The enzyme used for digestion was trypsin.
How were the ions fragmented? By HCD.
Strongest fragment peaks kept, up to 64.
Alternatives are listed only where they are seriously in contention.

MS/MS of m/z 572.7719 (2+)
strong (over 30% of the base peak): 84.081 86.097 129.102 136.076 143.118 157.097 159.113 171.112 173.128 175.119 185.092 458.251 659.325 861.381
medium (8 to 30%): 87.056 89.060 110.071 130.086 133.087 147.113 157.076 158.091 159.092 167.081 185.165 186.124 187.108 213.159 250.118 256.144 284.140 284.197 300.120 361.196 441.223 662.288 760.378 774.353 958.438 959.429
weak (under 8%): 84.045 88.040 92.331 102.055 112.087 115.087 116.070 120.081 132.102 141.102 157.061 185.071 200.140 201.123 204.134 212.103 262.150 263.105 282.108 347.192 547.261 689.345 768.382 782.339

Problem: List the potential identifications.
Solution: VSPSDSNPWR (0.99)

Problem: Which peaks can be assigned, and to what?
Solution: y7 = 861.381; y1 = 175.119; a2 = 159.113; y5 = 659.325; y3 = 458.251; y6 = 774.353; b2 = 187.108; y3-NH3 = 441.223; y8 = 958.438; internal-PSD = 300.120; y2 = 361.196; immonium N = 87.056; immonium W = 159.092; y1-NH3 = 158.091; internal-PSD-H2O = 282.108; immonium R-NH3 = 112.087; immonium D = 88.040
Another precursor seems to contribute: AVLVAGGVEAEK/2 at m/z 571.82, with y1 = 147.113; b2 = 171.112; b3 = 284.197; y3 = 347.192; y7 = 689.345; y8 = 760.378